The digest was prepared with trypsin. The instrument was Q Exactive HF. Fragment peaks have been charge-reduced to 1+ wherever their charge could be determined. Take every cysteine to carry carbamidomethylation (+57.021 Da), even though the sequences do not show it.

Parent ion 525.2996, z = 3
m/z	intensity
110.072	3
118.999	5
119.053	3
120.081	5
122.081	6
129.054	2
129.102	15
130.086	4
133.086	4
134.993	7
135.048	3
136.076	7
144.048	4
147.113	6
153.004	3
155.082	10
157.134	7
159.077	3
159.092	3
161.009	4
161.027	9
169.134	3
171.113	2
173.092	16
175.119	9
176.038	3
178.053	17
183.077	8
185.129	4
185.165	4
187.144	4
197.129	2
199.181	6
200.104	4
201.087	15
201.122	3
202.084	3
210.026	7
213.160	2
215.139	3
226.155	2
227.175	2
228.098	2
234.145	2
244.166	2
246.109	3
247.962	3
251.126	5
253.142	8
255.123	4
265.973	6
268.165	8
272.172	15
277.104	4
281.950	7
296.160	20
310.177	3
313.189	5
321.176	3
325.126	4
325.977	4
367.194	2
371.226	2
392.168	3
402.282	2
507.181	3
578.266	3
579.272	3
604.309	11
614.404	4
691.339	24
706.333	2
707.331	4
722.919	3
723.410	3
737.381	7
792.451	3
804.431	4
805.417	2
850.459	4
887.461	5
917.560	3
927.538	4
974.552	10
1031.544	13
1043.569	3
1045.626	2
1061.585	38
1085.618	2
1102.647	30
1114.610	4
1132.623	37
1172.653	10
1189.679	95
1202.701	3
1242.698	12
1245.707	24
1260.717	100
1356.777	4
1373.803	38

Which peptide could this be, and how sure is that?
  EALASGQFRPLTRK: secure

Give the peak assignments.
F immonium 120.081, y1-H2O 129.102, y1-NH3 130.086, y1 147.113, internal AL-CO 157.134, internal AS 159.077, a2 173.092, b2-H2O 183.077, internal AL 185.129, internal LT-CO 187.144, internal LT-H2O 197.129, b2 201.087, internal LT 215.139, b3-H2O 296.160, b4-H2O 367.194, y5 614.404, y13++ 722.919, y7 917.560, y8 1045.626, y9-NH3 1085.618, y9 1102.647, y10-NH3 1172.653, y10 1189.679, y11-H2O 1242.698, y11 1260.717, y12-NH3 1356.777, y12 1373.803

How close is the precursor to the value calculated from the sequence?
The error is +2.1 ppm, given a calculated m/z of 525.2985.